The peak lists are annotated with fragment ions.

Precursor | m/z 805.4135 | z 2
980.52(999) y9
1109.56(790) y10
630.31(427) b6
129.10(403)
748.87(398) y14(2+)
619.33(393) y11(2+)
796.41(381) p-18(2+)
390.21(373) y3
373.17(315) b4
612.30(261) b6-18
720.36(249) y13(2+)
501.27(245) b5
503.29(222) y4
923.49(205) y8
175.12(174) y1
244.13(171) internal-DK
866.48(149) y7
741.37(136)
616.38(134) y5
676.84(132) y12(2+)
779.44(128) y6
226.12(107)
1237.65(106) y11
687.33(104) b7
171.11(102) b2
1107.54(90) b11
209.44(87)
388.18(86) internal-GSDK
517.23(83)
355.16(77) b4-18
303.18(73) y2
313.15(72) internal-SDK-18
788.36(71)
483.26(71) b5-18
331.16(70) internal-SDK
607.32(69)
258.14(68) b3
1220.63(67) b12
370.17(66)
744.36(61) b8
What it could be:
1. IGSDKEGGSYLLSQR - high, 99%
Modified residues: none
Calculated mass: 1608.8107 Da
Precursor error: +1.1 ppm
Matched intensity: 88%
Backbone bonds with an ion: 14 of 14
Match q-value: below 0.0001
Precursor neutral mass: 1608.812 Da
Order taken from the database: none

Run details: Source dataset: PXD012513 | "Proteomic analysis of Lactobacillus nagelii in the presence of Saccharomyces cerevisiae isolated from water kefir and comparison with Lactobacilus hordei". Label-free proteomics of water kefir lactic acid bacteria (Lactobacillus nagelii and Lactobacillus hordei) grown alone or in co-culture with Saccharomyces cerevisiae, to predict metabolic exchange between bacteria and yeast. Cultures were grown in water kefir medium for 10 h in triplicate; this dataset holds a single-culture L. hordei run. Sample conditions: organism: Liquorilactobacillus hordei; strain: TMW 1.1822; material: whole culture cells; treatment: none (single culture); time: 10 hour; medium: water kefir medium. Proteolysis: trypsin. The spectra come from Q Exactive HF, and fragmentation was by HCD.